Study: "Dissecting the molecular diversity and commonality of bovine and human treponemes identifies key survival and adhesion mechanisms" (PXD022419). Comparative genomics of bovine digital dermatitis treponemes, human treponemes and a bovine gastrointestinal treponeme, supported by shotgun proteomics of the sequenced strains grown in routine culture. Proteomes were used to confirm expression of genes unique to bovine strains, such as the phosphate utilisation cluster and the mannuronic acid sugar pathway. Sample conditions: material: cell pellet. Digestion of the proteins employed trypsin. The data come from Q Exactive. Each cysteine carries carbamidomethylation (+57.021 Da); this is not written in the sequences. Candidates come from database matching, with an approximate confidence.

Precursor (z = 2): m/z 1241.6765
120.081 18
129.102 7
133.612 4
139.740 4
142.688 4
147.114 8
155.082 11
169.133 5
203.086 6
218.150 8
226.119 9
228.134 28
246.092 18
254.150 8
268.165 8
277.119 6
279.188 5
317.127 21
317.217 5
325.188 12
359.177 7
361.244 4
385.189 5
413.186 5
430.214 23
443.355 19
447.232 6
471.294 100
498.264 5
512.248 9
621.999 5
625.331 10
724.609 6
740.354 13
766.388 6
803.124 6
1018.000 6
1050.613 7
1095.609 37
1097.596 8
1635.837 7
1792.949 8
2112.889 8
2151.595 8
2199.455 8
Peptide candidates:
1. INMALFEGLVAIDPQTGGAIPGVAK [90%]
Mass error: +3.3 ppm | Bond coverage: 9 of 24 | Observed mass: 2481.338 Da
Fragment annotation:
y5: 471.294
y12: 1095.609
b2: 228.134
b4: 430.214
int NMA: 317.127
int NM: 246.092
Imm-F: 120.081
int PGVA: 325.188
int PG: 155.082
int PQ: 226.119
int PQTGGA: 512.248
y2: 218.150
int IPG: 268.165
y19: 1792.949
y1: 147.114
int PGV: 254.150
b3: 359.177
y1-H2O: 129.102
int MA: 203.086
int FE: 277.119
b4-NH3: 413.186
y3: 317.217